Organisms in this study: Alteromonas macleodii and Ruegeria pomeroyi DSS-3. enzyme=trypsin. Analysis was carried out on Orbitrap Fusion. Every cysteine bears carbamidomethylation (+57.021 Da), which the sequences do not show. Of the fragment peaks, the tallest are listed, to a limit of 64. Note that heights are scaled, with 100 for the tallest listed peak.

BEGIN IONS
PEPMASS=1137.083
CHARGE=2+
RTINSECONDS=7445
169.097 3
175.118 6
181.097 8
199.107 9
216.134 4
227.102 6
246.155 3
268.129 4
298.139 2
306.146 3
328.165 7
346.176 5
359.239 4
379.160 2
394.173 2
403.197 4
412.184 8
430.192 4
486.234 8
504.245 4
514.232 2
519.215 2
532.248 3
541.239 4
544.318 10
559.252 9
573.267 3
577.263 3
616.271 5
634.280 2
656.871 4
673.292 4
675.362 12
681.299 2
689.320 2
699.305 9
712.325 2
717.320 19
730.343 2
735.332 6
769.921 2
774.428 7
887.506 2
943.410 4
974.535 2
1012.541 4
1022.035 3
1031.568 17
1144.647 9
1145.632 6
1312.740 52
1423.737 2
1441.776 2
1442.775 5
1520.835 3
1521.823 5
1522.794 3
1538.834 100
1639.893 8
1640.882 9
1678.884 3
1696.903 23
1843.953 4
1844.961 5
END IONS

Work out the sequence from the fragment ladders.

The precursor is at m/z 1137.083, its charge is 2+, and its neutral mass is 2272.151 Da.

Starting from water plus a proton (19.018), the y series reads from the C-terminus:
y1 175.118: +156.100 = R
y2 246.155: +71.037 = A
y3 359.239: +113.084 = L/I
y5 544.318: +185.079 = a gap (could be A + N, or G + Q, in either order)
y6 675.362: +131.044 = M
y7 774.428: +99.066 = V
y8 887.506: +113.078 = L/I
y9 974.535: +87.029 = S
y10 1031.568: +57.033 = G
y11 1144.647: +113.079 = L/I
y13 1312.740: +168.093 = a gap (could be A + P, in either order)
y14 1441.776: +129.036 = E
y15 1538.834: +97.058 = P
y16 1639.893: +101.059 = T
y17 1696.903: +57.010 = G
y18 1843.953: +147.050 = F
From the last y ion up to MH+: 429.21 = a stretch that the mass alone does not identify

The b series goes from the N-terminus, and its starting value is a proton (1.007):
b(n) 430.192: +429.185 = a stretch that the mass alone does not identify
b(n) 577.263: +147.071 = F
b(n) 634.280: +57.017 = G
b(n) 735.332: +101.052 = T

Partial sequence: [429.185]FGTPE[168.093]LGSLVM[185.079]LAR. Any L could be I.

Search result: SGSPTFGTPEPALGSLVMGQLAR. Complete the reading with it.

429.185 Da is SGSPT, whose residues add up to 429.186.
168.093 Da is PA, whose residues add up to 168.090.
185.079 Da is GQ, whose residues add up to 185.080.
Peptide mass: 2272.152 Da (calculated).

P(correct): 0.99
Identified fragments: {"int(PA)": 169.097, "y(1)": 175.118, "int(PT-H2O)": 181.097, "int(PT)": 199.107, "int(PE)": 227.102, "y(2)": 246.155, "int(EPA)": 298.139, "int(TFG)": 306.146, "int(PTF-H2O)": 328.165, "int(PTF)": 346.176, "y(3)": 359.239, "int(PTFG)": 403.197, "b(5)-H2O": 412.184, "b(5)": 430.192, "int(PTFGT)": 504.245, "y(5)": 544.318, "b(6)-H2O": 559.252, "b(6)": 577.263, "b(7)-H2O": 616.271, "b(7)": 634.280, "y(13) 2+": 656.871, "y(6)": 675.362, "b(8)-H2O": 717.320, "b(8)": 735.332, "y(15) 2+": 769.921, "y(7)": 774.428, "y(8)": 887.506, "b(10)-H2O": 943.410, "y(9)": 974.535, "y(20)-H2O 2+": 1012.541, "y(10)": 1031.568, "y(11)": 1144.647, "y(13)": 1312.740, "y(14)": 1441.776, "y(15)-H2O": 1520.835, "y(15)-NH3": 1521.823, "y(15)": 1538.834, "y(16)": 1639.893, "y(16) iso1": 1640.882, "y(17)-H2O": 1678.884, "y(17)": 1696.903, "y(18)": 1843.953, "y(18) iso1": 1844.961}